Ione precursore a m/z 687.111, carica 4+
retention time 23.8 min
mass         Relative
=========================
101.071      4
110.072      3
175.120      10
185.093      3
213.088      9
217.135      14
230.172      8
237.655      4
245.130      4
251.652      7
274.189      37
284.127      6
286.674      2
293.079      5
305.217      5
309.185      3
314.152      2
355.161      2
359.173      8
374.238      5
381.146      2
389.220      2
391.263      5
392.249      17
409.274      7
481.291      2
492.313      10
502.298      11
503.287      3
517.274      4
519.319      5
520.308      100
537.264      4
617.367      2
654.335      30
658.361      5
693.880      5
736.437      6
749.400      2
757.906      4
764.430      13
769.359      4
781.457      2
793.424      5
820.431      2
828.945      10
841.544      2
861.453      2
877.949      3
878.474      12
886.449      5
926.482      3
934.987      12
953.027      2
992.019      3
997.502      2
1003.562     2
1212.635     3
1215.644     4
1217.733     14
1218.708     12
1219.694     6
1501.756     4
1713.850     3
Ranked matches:
- (tmtpro)-SQPFNPDAAQANK(tmtpro)NHQDVR - fairly high, 90%
Elemental formula: C105[13C]14H187N33[15N]4O37
Matched intensity: 64%
Backbone bonds with an ion: 10 of 18
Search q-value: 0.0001
Protein: Rap guanine nucleotide exchange factor 4 (Rapgef4, Q9EQZ6)
Location: 966-984
Peak annotations: 101.071 -> imm(Q), 110.072 -> imm(H), 175.120 -> y_1, 185.093 -> internal PD-28, 213.088 -> internal PD, 217.135 -> internal PF-28, 245.130 -> internal PF, 274.189 -> y_2, 284.127 -> internal PDA, 305.217 -> intact tag, 355.161 -> internal PDAA, 359.173 -> internal PFN, 389.220 -> y_3, 392.249 -> b_1, 492.313 -> a_2, 502.298 -> b_2-18, 517.274 -> y_4, 520.308 -> b_2, 617.367 -> b_3, 654.335 -> y_5, 736.437 -> a_4, 764.430 -> b_4, 861.453 -> b_5-17, 878.474 -> b_5

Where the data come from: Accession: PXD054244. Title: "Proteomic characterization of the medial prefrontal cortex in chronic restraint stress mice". Organism: Mus musculus. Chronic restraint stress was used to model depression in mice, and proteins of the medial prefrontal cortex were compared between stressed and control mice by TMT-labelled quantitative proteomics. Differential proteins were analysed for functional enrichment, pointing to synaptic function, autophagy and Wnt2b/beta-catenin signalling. Recorded for this sample: material: medial prefrontal cortex. Protease: trypsin. Acquired on Orbitrap Fusion Lumos.